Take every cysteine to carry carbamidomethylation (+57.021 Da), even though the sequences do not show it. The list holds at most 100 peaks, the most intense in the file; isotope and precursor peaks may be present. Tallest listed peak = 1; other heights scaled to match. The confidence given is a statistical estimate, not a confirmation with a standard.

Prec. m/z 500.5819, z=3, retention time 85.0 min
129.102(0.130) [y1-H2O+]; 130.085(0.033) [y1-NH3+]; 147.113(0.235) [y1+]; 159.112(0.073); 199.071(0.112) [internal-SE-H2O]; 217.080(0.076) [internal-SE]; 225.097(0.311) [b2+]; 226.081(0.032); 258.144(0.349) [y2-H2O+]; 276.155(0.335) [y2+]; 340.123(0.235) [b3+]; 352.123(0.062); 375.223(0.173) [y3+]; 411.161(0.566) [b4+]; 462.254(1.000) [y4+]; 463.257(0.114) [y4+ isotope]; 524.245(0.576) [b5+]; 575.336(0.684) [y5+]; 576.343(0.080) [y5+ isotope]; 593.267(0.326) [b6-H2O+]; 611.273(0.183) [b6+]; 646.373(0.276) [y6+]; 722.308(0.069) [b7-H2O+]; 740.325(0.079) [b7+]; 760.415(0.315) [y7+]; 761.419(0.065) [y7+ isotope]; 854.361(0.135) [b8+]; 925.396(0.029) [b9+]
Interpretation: SHDALSENALSVEK
Confidence: secure
Also possible: none
Elemental formula: C62H102N18O25; Theoretical neutral mass: 1498.7264 Da; Precursor error: -1.7 ppm; Bond coverage: 12 of 13; Protein's organism: Pseudomonas putida; Observed mass: 1498.724 Da; Order taken from the database: S1-H2

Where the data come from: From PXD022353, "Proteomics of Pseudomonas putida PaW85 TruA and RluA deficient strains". Sample source (organism): Pseudomonas putida KT2440. Sample details: strain: PaW85 (KT2440 isogenic); material: whole cells; genotype: truA deletion; medium: M9 glucose + casamino acids; time: mid-log phase. The digesting enzyme was trypsin. These spectra were measured on LTQ Orbitrap XL.